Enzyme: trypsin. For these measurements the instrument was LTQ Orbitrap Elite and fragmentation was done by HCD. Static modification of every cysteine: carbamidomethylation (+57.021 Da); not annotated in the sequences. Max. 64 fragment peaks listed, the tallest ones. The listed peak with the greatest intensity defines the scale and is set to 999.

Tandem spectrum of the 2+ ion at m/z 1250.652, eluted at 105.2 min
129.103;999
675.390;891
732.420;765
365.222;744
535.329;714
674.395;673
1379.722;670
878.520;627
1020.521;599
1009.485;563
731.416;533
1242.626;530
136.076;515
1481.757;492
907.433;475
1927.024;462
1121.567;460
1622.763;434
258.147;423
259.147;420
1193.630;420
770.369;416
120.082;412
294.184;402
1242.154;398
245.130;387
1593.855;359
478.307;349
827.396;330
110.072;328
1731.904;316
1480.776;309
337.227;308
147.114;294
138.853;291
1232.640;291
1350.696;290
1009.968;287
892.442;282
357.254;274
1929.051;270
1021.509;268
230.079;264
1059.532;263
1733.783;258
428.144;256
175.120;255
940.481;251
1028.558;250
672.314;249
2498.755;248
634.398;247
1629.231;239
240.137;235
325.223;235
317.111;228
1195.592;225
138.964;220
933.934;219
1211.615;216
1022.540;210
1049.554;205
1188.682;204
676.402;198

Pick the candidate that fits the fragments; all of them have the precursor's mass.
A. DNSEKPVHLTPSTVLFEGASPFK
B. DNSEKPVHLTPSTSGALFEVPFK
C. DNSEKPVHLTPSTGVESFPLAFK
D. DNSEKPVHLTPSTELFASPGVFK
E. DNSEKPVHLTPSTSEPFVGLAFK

E, that is, DNSEKPVHLTPSTSEPFVGLAFK. Matched b and y ions stand at 12 for A, 12 for B, 14 for C, 12 for D and 18 for E.

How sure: 0.99
Fragment annotation:
mz,ion
110.072,imm. H
120.082,imm. F
129.103,y1-H2O+
147.114,y1+
230.079,b2+
294.184,y2+
317.111,b3+
365.222,y3+
428.144,b4-H2O+
478.307,y4+
535.329,y5+
634.398,y6+
770.369,b7+
878.520,y8+
907.433,b8+
1020.521,b9+
1059.532,b20-H2O++
1121.567,b10+
1242.154,precursor-NH3++
1379.722,y13+
1480.776,y14+
1593.855,y15+
1622.763,b15+
1927.024,y18+